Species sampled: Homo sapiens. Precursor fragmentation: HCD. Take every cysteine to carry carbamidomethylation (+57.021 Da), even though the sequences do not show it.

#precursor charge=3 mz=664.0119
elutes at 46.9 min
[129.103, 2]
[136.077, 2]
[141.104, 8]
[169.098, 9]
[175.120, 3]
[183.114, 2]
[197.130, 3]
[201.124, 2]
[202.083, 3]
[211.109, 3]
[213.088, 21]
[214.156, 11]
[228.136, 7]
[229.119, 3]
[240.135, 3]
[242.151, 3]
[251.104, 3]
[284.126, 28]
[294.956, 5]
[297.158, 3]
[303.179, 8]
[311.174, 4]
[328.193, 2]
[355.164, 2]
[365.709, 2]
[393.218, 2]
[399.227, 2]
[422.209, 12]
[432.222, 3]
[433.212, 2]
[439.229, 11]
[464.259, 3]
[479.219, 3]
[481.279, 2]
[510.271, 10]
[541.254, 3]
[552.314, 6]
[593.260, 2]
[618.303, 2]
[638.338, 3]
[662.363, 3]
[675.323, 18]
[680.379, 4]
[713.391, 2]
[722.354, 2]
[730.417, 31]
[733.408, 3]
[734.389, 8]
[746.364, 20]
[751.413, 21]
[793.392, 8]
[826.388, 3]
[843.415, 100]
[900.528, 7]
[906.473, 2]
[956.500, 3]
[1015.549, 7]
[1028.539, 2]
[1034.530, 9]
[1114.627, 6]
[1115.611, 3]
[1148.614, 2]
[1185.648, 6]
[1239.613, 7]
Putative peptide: QLPAAAQAPDALPAGWEQR (0.99)
Precursor mass error: +3.5 ppm; Matched intensity: 72%; Backbone bonds with an ion: 13 of 18; Source protein: NEDD4-like E3 ubiquitin-protein ligase WWP2 (WWP2, O00308); Observed mass: 1989.014 Da
Peak labels: 141.104 = internal PA-CO, 169.098 = internal PA, 175.120 = y1, 213.088 = internal PD, 214.156 = a2, 240.135 = internal PAA, 242.151 = b2, 284.126 = internal APD, 297.158 = internal QAP, 303.179 = y2, 311.174 = internal PAAA, 355.164 = internal APDA, 393.218 = b4-NH3, 422.209 = y7^2+, 432.222 = y3, 439.229 = internal PAAAQ, 481.279 = b5, 510.271 = internal PAAAQA, 552.314 = b6, 618.303 = y4, 662.363 = b7-H2O, 675.323 = y5, 680.379 = b7, 733.408 = b8-H2O, 734.389 = b8-NH3, 746.364 = y6, 751.413 = b8, 826.388 = y7-NH3, 843.415 = y7, 956.500 = y8, 1034.530 = b11, 1239.613 = y11